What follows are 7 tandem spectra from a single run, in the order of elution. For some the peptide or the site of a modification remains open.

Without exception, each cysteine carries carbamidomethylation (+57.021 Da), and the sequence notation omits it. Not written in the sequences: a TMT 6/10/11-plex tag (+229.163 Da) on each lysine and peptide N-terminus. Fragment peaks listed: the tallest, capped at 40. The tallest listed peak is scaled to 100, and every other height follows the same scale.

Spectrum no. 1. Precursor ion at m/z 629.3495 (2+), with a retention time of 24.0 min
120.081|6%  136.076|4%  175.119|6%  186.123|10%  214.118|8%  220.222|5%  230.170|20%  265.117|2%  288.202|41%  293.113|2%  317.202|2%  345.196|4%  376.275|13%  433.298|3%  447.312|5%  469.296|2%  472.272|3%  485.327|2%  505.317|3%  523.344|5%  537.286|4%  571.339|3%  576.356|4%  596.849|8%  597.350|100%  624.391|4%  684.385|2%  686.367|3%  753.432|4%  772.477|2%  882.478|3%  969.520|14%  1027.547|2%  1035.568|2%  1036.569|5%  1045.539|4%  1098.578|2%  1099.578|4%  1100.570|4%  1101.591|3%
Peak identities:
136.076	imm. Y
230.170	whole tag
317.202	a1
345.196	b1
376.275	y1
433.298	y2
597.350	precursor-CH4SO^2
Peptide matches:
  DM(+15.99)YGLGK [high, 90%]
Chemical formula: C50[13C]8H94N10[15N]2O16S | Bond coverage: 3 of 6 | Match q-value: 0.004

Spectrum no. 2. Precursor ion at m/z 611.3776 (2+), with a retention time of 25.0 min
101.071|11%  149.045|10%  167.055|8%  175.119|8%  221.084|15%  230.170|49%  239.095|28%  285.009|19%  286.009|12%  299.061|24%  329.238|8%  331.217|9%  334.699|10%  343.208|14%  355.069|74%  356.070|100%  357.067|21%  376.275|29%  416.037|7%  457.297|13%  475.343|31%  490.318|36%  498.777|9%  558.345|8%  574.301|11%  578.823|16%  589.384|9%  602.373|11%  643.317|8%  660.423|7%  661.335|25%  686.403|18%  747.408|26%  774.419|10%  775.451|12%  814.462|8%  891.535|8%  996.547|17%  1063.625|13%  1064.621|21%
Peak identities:
230.170	whole tag
331.217	b1
376.275	y1
475.343	y2
602.373	precursor-H2O^2
747.408	b5
891.535	y6
Peptide matches:
  TTSLDVK [high, 90%]
Chemical formula: C48[13C]8H98N10[15N]2O17 | Bond coverage: 3 of 6 | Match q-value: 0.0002

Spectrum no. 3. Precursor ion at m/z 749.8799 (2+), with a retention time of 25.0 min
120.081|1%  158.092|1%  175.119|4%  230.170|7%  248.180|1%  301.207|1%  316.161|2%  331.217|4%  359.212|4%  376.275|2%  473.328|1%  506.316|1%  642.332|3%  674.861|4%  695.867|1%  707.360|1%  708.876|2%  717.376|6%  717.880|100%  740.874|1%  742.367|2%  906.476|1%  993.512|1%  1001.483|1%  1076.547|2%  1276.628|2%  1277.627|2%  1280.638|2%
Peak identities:
120.081	imm. F
158.092	y1-NH3
175.119	y1
230.170	whole tag
316.161	y3-NH3
331.217	a1
359.212	b1
717.880	precursor-CH4SO^2
740.874	precursor-H2O^2
906.476	y9
993.512	y10
1001.483	b8-H2O
1076.547	y11-CH4SO
Peptide matches:
  EM(+15.99)SAANLGFGTR [high, 90%]
Chemical formula: C60[13C]4H104N17[15N]O21S | Bond coverage: 4 of 11 | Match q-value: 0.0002

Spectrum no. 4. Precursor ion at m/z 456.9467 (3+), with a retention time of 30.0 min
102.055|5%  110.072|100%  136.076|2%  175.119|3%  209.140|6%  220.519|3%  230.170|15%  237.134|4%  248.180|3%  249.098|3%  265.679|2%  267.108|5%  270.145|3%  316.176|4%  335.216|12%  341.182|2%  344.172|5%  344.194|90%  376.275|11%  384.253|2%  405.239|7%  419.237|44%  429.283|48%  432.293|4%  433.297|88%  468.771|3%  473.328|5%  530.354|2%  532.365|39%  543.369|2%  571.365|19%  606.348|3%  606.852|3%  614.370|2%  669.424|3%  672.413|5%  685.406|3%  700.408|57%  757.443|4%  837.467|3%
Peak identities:
102.055	imm. E
110.072	imm. H
209.140	internal HV-CO
230.170	whole tag
237.134	internal HV
249.098	internal EH-H2O
267.108	internal EH
335.216	y4^2
376.275	y1
419.237	b5^2
433.297	y2
468.771	b6^2
532.365	y3
543.369	a3
571.365	b3
669.424	y4
672.413	a4
700.408	b4
837.467	b5
Peptide matches:
  DILEHVGK [very high, 99%]
Chemical formula: C56[13C]8H107N13[15N]2O17 | Bond coverage: 5 of 7 | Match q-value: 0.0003

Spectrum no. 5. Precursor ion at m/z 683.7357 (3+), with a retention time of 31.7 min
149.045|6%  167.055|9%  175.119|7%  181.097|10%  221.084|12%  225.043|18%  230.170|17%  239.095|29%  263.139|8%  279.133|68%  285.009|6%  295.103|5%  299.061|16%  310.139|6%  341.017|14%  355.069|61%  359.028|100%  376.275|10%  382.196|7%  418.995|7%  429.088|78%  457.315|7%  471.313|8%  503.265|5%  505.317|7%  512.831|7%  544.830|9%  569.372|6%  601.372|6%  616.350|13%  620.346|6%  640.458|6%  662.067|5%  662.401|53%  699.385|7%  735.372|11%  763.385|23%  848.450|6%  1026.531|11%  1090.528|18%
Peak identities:
230.170	whole tag
376.275	y1
471.313	b5^2
505.317	y2
544.830	b6^2
601.372	b7^2
620.346	y3
662.401	precursor-CH4SO^3
735.372	y4
848.450	y5
Peptide matches:
  SKPAVM(+15.99)IIDDEK [high, 90%]
Chemical formula: C82[13C]12H160N17[15N]3O27S | Bond coverage: 7 of 11 | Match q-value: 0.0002

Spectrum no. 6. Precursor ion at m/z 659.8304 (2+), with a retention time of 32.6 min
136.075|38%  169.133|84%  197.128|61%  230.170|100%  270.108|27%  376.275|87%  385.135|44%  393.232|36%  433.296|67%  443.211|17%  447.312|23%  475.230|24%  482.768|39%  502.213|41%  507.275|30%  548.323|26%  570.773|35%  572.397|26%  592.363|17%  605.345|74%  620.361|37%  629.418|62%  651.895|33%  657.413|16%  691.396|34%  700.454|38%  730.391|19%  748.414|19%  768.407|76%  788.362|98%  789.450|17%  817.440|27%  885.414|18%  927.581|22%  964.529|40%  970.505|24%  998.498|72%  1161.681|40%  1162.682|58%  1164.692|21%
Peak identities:
230.170	whole tag
502.213	y5
657.413	b5
789.450	a6
817.440	b6
Peptide matches:
  VLGASCPGDDV [low, 60%]
  none of these [low, 40%]
Likely interfering peptide: YNLAGPVK [z=2] - y1 376.275, b2 507.275, y3 572.397, b3 620.361, y4 629.418, b4 691.396, y5 700.454, b5 748.414, y7 927.581

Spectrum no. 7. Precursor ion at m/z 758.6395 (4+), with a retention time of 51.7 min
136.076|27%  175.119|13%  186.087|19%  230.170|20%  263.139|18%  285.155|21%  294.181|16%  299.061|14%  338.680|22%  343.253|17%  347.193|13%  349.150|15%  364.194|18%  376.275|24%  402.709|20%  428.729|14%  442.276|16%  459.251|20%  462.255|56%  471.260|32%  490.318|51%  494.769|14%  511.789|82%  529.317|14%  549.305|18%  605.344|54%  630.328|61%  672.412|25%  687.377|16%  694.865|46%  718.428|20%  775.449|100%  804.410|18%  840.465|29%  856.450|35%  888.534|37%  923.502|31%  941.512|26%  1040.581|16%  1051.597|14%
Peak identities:
175.119	y1
230.170	whole tag
428.729	y7^2
529.317	b3
804.410	b5
856.450	y7
Peptide matches:
  DIAM(+15.99)QIAASSPVCVASTEVPQDLLDR [low, 60%]
  none of these [low, 40%]
Likely interfering peptide: EVGDPLTVGQYLGLDNK [z=3] - y1 376.275, y2 490.318, y3 605.344, b4 630.328, y4 718.428, y5 775.449, b6 840.465, y6 888.534, b7 941.512, b8 1040.581, y7 1051.597

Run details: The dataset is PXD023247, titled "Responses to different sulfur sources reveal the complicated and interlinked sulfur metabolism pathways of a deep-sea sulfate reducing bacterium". The specimen is from Oceanidesulfovibrio marinus. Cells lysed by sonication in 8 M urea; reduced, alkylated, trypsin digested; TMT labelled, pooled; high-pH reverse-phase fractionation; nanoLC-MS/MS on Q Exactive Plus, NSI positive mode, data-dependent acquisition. Conditions of this sample: run type: fraction series; strain: CS1; material: cells. The enzyme used for digestion was trypsin. Instrument used: Q Exactive Plus. Fragmentation used: HCD.